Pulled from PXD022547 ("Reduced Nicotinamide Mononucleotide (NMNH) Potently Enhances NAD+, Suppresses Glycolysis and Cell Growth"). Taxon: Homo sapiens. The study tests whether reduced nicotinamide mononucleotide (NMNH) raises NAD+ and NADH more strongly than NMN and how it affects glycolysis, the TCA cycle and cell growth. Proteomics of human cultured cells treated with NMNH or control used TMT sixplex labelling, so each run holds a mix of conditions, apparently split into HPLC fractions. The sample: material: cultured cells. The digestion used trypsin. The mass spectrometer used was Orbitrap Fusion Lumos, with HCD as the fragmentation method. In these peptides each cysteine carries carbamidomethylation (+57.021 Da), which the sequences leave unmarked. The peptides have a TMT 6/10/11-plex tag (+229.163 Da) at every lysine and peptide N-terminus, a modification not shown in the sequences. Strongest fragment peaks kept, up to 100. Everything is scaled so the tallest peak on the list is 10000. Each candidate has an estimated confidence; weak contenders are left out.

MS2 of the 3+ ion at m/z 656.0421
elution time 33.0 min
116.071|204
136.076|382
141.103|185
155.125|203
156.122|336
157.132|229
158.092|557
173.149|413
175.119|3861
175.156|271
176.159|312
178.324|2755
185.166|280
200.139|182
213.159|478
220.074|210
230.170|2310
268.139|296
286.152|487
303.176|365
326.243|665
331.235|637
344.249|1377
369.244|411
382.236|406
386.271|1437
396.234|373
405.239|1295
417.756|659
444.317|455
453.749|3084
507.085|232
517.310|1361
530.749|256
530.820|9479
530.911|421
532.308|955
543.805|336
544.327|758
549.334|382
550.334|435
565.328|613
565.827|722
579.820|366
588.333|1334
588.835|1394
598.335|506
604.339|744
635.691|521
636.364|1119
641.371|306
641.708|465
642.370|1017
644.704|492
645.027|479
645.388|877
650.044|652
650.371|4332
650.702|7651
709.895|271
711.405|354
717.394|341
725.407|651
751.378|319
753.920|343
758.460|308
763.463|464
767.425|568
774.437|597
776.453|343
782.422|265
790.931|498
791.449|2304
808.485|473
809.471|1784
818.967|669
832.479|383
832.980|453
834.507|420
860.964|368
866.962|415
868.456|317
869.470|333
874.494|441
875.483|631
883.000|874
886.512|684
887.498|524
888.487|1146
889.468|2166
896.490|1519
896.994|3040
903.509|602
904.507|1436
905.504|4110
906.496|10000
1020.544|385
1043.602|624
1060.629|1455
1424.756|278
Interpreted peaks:
ion	m/z
y1	175.119
y2	303.176
y4	517.310
y7	1060.629
y7^2	530.820
y8^2	588.333
y11^2	790.931
b1	386.271
b2	549.334
b4^2	396.234
b5	906.496
b5^2	453.749
b8^2	725.407
b10^2	832.479
y1-NH3	158.092
y2-NH3	286.152
y7-NH3	1043.602
y8-NH3^2	579.820
y11-NH3^2	782.422
b2-NH3	532.308
b3-NH3	645.388
b4-NH3	774.437
b5-H2O	888.487
b5-NH3	889.468
b9-NH3^2	767.425
b11-H2O^2	887.498
precursor-H2O^3	650.044
precursor-NH3^3	650.371
int(GKE)	544.327
Imm-Y	136.076
whole tag	230.170
y8^2 iso1	588.835
precursor-NH3^3 iso1	650.702
b10^2 iso1	832.980
Leading candidate: RYLEN(deam)GKETLQR
Reliability: very high, 99%
Lower-ranked matches: none close
Modified residues: deamidation on N5
Molecular formula: C80[13C]8H146N22[15N]2O26
Calculated monoisotopic mass: 1965.1049 Da
Error: -0.2 ppm
Share of listed intensity explained: 58%
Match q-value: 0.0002
Precursor neutral mass: 1965.104 Da
Order not shown by the fragments: L3-E4, G6-E8, T9-L10